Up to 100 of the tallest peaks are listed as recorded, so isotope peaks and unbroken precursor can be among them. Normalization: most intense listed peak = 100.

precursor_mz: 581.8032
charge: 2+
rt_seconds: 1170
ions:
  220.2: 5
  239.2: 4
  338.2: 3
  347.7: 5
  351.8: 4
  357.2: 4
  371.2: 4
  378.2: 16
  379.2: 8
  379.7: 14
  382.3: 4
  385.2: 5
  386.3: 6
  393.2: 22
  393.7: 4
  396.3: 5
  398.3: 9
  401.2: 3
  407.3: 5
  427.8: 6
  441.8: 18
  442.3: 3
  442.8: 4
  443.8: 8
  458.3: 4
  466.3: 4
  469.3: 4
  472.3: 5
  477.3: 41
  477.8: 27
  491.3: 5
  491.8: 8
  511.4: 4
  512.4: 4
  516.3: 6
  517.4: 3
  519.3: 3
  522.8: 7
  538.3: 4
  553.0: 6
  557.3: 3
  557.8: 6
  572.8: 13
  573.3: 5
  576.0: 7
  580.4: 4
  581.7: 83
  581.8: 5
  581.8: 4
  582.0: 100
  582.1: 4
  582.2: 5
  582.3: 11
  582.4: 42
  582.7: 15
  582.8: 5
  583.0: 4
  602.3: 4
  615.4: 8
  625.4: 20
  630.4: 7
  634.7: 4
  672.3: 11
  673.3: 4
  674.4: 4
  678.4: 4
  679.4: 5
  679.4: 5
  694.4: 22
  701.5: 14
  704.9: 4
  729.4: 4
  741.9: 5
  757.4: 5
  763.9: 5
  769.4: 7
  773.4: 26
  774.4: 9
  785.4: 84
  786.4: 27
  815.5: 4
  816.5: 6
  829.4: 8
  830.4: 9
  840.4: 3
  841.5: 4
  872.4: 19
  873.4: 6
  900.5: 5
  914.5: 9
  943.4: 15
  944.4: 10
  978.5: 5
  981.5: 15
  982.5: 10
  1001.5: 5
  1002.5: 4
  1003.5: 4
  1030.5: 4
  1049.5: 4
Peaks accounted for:
378.2 → y3
538.3 → y4
978.5 → y8
1049.5 → y9
398.3 → b4
511.4 → b5
625.4 → b6
785.4 → b7
393.2 → b7++
441.8 → b8++
981.5 → b9
572.8 → precursor-H2O++
786.4 → b7 isotope
982.5 → b9 isotope
Candidates:
#1 IAGRINC[+57.0215]PVY (prob. 99%)
Modifications: carbamidomethylation on C7
Formula: C51H83N15O14S
Monoisotopic mass: 1161.5965 Da
Precursor mass error: -4.0 ppm
Share of listed intensity explained: 24%
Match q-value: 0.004
Protein match: Dihydropyrimidinase-related protein 1 (CRMP1, Q14194)
Position in protein: 242-251
Organism: Homo sapiens
Measured neutral mass: 1161.592 Da
Specificity: one end was not made by the enzyme
Residues whose order the peaks leave open: G3-R4

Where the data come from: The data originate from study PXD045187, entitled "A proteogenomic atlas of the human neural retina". Material from Homo sapiens was analysed. Recorded for this sample: material: neural retina; clinical group: healthy (no visual impairment). The enzyme used for digestion was chymotrypsin. MS instrument: timsTOF Pro 2. MS2 resolution: low (0.5 m/z tolerance).